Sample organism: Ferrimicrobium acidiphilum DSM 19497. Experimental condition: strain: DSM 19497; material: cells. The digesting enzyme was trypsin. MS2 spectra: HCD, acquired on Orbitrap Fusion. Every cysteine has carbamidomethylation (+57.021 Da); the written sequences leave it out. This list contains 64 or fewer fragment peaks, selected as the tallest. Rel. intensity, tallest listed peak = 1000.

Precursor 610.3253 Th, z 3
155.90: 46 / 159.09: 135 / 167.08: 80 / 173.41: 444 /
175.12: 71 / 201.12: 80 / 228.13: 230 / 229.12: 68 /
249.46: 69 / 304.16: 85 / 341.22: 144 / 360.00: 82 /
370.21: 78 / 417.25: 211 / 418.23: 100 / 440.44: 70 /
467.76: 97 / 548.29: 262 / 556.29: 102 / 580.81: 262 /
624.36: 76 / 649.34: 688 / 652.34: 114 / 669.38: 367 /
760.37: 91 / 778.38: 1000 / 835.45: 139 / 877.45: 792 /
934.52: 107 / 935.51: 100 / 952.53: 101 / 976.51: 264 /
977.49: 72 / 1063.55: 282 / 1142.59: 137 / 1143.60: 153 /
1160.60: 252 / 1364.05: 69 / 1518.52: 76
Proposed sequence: LNLAAWPSVVETMIER 99%
Modifications: none; Chemical formula: C82H133N21O24S; Calculated monoisotopic mass: 1827.9553 Da; Mass error: -0.7 ppm; Cleavages seen: 12 of 15; Stretches of unproven order: L1-N2, A4-W6
Fragment matches: imm. W = 159.09 | y1 = 175.12 | VE-CO internal = 201.12 | b2 = 228.13 | VE internal = 229.12 | y2 = 304.16 | b3 = 341.22 | NLAA internal = 370.21 | y3 = 417.25 | y4 = 548.29 | y10^2 = 580.81 | y5 = 649.34 | b6-NH3 = 652.34 | b6 = 669.38 | y6-H2O = 760.37 | y6 = 778.38 | b8-H2O = 835.45 | y7 = 877.45 | b9-H2O = 934.52 | b9-NH3 = 935.51 | b9 = 952.53 | y8 = 976.51 | y9 = 1063.55 | y10-H2O = 1142.59 | y10-H2O 13C = 1143.60 | y10 = 1160.60